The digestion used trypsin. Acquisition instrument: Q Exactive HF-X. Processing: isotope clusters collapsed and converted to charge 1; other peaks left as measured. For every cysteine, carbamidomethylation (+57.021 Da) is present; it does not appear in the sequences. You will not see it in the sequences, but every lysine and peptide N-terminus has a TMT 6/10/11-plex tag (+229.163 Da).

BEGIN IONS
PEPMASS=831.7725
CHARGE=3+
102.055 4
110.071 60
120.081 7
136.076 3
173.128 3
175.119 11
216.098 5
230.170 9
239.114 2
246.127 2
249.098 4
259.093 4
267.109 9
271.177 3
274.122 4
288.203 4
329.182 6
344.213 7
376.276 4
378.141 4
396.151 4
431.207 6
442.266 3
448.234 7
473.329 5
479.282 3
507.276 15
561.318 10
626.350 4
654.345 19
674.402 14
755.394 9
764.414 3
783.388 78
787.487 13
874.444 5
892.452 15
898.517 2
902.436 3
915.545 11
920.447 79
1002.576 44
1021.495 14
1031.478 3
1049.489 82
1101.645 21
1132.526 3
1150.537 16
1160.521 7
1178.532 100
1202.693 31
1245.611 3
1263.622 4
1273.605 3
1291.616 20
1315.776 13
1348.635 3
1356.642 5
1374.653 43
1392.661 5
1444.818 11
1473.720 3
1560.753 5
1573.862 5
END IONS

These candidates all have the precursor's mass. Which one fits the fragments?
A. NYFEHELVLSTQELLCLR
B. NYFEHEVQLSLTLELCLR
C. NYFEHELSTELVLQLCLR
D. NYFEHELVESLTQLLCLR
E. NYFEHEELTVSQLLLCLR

E, namely NYFEHEELTVSQLLLCLR. Matching b and y ions: 13 for A, 12 for B, 12 for C, 13 for D and 22 for E.

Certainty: 99%
Interpreted peaks:
102.055: imm E
110.071: imm H
120.081: imm F
136.076: imm Y
175.119: y1
216.098: internal SQ
230.170: cleaved tag
239.114: internal EH-CO
246.127: internal LC-CO
249.098: internal EH-H2O
259.093: internal EE
267.109: internal EH
271.177: y2-NH3
274.122: internal LC
288.203: y2
329.182: internal SQL
344.213: b1
378.141: internal EHE-H2O
396.151: internal EHE
431.207: y3-NH3
442.266: internal SQLL
448.234: y3
479.282: a2
507.276: b2
561.318: y4
626.350: a3
654.345: b3
674.402: y5
755.394: a4
783.388: b4
787.487: y6
892.452: a5
898.517: y7-NH3
902.436: b5-H2O
915.545: y7
920.447: b5
1002.576: y8
1021.495: a6
1031.478: b6-H2O
1049.489: b6
1101.645: y9
1150.537: a7
1160.521: b7-H2O
1178.532: b7
1202.693: y10
1263.622: a8
1273.605: b8-H2O
1291.616: b8
1315.776: y11
1374.653: b9-H2O
1392.661: b9
1444.818: y12
1473.720: b10-H2O
1560.753: b11-H2O
1573.862: y13